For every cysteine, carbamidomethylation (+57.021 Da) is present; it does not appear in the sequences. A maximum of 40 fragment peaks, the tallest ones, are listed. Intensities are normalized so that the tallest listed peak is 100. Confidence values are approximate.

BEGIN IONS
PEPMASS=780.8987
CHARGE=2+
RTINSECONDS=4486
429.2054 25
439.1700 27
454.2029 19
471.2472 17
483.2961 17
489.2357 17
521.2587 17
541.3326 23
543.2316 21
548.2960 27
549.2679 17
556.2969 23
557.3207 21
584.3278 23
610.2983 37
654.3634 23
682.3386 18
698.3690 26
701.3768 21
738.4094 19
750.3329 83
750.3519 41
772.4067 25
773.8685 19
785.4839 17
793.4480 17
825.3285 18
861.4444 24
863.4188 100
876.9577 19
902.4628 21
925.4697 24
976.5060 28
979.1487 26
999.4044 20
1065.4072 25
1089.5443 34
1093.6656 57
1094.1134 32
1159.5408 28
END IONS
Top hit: ELNDLLLSSADGWK
Confidence in the match: 0.60
Ions assigned: y8 = 863.4188; y7 = 750.3329; y9 = 976.5060; b6 = 698.3690; b7-H2O = 793.4480

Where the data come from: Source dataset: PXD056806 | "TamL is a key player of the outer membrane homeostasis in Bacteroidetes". The sample was prepared from Flavobacterium johnsoniae. Sample conditions: medium: CYE medium. Protease used: trypsin. Instrument | timsTOF Pro.